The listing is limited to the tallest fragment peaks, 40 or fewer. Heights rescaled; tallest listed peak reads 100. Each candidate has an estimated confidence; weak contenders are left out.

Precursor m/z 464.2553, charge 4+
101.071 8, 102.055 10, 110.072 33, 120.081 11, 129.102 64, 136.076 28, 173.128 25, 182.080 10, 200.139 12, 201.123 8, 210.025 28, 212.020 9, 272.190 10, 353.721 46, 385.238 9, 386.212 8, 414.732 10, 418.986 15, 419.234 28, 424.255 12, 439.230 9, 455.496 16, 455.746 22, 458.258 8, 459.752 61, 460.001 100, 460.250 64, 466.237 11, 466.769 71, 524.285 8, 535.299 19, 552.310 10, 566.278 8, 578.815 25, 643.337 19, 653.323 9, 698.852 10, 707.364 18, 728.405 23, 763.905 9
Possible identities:
1. QAKIQESHPELRRVY, near certain
Error: +0.7 ppm
Bonds covered: 9 of 14
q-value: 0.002
Taxon: Homo sapiens
Order not shown by the fragments: Q1-A2, P9-E10, L11-V14
Assignments: 182.080 is y1; 353.721 is y5(2+); 466.769 is y7(2+); 535.299 is y8(2+); 578.815 is y9(2+); 386.212 is y9(3+); 643.337 is y10(2+); 707.364 is y11(2+); 763.905 is y12(2+); 552.310 is y13(3+); 458.258 is y7-NH3(2+); 698.852 is y11-NH3(2+); 424.255 is b4-NH3; 566.278 is b10-NH3(2+); 101.071 is a1; 459.752 is p-H2O(4+); 460.001 is p-NH3(4+); 200.139 is AK internal; 102.055 is Imm-E; 110.072 is Imm-H; 136.076 is Imm-Y; 460.250 is p-NH3(4+) isotope

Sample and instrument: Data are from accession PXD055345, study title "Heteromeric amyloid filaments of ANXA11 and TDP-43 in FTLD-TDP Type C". Biological source: Homo sapiens. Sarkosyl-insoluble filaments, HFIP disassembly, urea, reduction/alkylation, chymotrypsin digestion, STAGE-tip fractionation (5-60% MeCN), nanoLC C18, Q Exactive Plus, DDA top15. Sample conditions: material: prefrontal cortex, sarkosyl-insoluble filament extract; clinical group: FTLD-TDP type C; extract: sarkosyl-insoluble, chymotrypsin digest; fraction: 3. Protein digestion was performed with chymotrypsin. Instrument: Q Exactive Plus (fragmentation by HCD).